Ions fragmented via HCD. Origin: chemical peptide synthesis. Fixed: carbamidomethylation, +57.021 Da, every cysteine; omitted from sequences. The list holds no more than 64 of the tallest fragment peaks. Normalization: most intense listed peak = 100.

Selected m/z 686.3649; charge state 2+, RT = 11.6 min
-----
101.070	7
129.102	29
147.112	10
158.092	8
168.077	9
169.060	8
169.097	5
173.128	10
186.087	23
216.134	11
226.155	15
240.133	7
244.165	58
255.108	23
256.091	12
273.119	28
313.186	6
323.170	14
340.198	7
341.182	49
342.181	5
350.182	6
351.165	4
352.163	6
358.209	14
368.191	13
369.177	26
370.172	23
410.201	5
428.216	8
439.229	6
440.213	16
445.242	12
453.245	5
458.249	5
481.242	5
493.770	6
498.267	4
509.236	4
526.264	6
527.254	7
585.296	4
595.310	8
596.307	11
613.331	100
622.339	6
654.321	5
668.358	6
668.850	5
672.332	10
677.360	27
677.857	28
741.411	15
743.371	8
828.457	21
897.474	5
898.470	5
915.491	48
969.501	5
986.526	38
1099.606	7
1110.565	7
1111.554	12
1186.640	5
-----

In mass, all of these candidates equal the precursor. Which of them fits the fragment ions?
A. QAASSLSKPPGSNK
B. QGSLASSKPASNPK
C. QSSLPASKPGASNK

Chosen: B (QGSLASSKPASNPK). Match counts for b and y ions: 3 for A, 15 for B and 3 for C.

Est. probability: 0.99
Ions assigned:
| m/z | ion |
|---|---|
| 613.331 | y6 |
| 244.165 | y2 |
| 341.182 | y3-NH3 |
| 915.491 | y9 |
| 986.526 | y10 |
| 129.102 | y1-H2O |
| 677.857 | precursor-NH3^2 |
| 273.119 | b3 |
| 677.360 | precursor-H2O^2 |
| 369.177 | b4-NH3 |
| 186.087 | b2 |
| 370.172 | internal-PASN |
| 255.108 | b3-H2O |
| 828.457 | y8 |
| 440.213 | b5-NH3 |
| 226.155 | y2-H2O |
| 358.209 | y3 |
| 368.191 | b4-H2O |
| 256.091 | b3-NH3 |
| 445.242 | y4 |
| 216.134 | internal-SK |
| 596.307 | y6-NH3 |
| 147.112 | y1 |
| 168.077 | b2-H2O |
| 158.092 | a2 |
| 428.216 | y4-NH3 |
| 169.060 | b2-NH3 |
| 1099.606 | y11 |
| 101.070 | a1 |
| 340.198 | y3-H2O |
| 439.229 | b5-H2O |
| 526.264 | b6-H2O |
| 313.186 | internal-SKP |
| 622.339 | y13^2 |
| 493.770 | y10^2 |
| 898.470 | y9-NH3 |
| 1186.640 | y12 |
| 969.501 | y10-NH3 |
| 897.474 | y9-H2O |
| 169.097 | internal-PA |
| 458.249 | y9^2 |
| 498.267 | y5-H2O |